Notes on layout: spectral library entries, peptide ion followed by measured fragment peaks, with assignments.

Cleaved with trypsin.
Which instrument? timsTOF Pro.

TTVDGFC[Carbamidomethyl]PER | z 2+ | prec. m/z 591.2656
208.833=0.036
252.098=0.028
258.146=0.040
298.028=0.039
304.131=0.033
305.027=0.029
316.150=0.028 (int. TVD)
340.637=0.033
355.156=0.035
359.189=0.030
366.186=0.055
382.650=0.039
384.188=0.112 (y3-NH3)
398.110=0.046
401.218=0.150 (y3)
404.733=0.042
420.069=0.028
420.204=0.035
420.574=0.029
447.102=0.036
449.073=0.030
461.987=0.031
462.098=0.046
464.972=0.032
465.707=0.030
482.230=0.027
490.132=0.033
491.293=0.029
498.203=0.033
510.997=0.031
512.244=0.040
519.116=0.040
520.036=0.028
521.218=0.029
525.727=0.033
538.117=0.042
541.014=0.028
544.217=0.121 (y4-NH3)
558.269=0.036
561.241=0.169 (y4)
571.111=0.040
577.217=0.029
583.272=0.055
595.224=0.039
615.750=0.042
647.295=0.031
703.205=0.032
708.316=0.049 (y5)
727.354=0.029
730.341=0.031
731.069=0.030
742.099=0.028
748.303=0.032 (y6-NH3)
765.335=0.638 (y6)
830.422=0.061
841.411=0.031
848.326=0.036
862.334=0.096
863.370=0.029
880.361=1.000 (y7)
910.311=0.030
917.297=0.028
966.334=0.062
979.429=0.333 (y8)
Confidence: almost certain